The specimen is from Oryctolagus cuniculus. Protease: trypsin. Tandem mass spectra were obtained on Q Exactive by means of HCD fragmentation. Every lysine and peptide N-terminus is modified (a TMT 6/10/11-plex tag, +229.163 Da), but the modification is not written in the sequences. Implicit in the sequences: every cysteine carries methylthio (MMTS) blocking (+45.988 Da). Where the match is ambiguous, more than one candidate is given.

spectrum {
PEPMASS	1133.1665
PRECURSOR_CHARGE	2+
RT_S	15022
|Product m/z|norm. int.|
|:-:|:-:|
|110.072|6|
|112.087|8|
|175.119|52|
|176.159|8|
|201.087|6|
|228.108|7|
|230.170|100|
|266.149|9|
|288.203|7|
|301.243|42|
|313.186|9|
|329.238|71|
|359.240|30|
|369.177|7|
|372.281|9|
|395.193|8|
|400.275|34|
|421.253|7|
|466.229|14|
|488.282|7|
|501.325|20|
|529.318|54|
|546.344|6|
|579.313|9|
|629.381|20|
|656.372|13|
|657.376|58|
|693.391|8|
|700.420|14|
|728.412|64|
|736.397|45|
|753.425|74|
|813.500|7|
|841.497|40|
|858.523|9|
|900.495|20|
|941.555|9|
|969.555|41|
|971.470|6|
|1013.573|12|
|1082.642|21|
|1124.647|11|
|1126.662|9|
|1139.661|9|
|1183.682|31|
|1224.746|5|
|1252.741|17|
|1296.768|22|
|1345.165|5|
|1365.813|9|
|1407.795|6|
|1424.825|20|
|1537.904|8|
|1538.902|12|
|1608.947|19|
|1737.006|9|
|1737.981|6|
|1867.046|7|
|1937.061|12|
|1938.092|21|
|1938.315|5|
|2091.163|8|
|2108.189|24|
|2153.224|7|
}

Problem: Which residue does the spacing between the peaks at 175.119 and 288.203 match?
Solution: With a residue mass of 113.084, leucine or isoleucine (L/I) matches the gap of 113.084.

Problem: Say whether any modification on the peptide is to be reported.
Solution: No, none.

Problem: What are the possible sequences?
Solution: VAEQALQLGLLFPPAEALR (confident, 99%)

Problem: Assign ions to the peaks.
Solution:
230.170 → whole tag
753.425 → y7
329.238 → b1
728.412 → b5
657.376 → b4
529.318 → b3
175.119 → y1
736.397 → y7-NH3
301.243 → a1
969.555 → b7
841.497 → b6
400.275 → b2
1183.682 → y11
359.240 → y3
1296.768 → y12
1082.642 → b8
501.325 → a3
1424.825 → y13
900.495 → y8
629.381 → a4
1608.947 → y15
1252.741 → b10
700.420 → a5
466.229 → int(PPAEA)
656.372 → y6
1538.902 → y14+i
1013.573 → y9
1124.647 → parent-NH3^2
372.281 → a2
1737.006 → y16
1139.661 → b9
266.149 → int(PPA)
579.313 → int(PPAEAL)
313.186 → int(QAL)
941.555 → a7
1126.662 → y10
112.087 → imm R-NH3
395.193 → int(PPAE)
1537.904 → y14
488.282 → y4
369.177 → int(PAEA)
813.500 → a6
288.203 → y2
1407.795 → y13-NH3
201.087 → int(AE)
1224.746 → a10

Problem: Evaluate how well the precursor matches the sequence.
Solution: The calculated value is m/z 1133.1620, and the resulting error is +3.9 ppm.